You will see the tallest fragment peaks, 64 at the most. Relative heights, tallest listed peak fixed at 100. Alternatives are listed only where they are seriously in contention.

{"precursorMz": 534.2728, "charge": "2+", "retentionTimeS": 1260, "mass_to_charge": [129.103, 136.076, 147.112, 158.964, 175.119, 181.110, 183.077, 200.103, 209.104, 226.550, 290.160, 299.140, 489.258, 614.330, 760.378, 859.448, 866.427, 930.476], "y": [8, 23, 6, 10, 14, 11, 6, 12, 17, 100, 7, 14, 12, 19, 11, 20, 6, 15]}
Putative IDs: {"HAVVGDQWR": "firm"}
Mods: none | Error: +0.2 ppm | Explained intensity: 34% | Bond coverage: 5 of 8 | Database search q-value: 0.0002 | Measured neutral mass: 1066.531 Da | Stretches of unproven order: V4-D6, Q7-W8
Assigned peaks: y1 (175.119) | a2 (181.110) | b2 (209.104) | b3-H2O (290.160) | y3 (489.258) | y6 (760.378) | y7 (859.448) | y8 (930.476)

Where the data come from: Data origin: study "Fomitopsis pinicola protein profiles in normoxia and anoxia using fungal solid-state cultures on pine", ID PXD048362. Sample origin: Fomitopsis pinicola. Enzymatic digestion was performed using trypsin. The spectra were recorded on Orbitrap Exploris 480.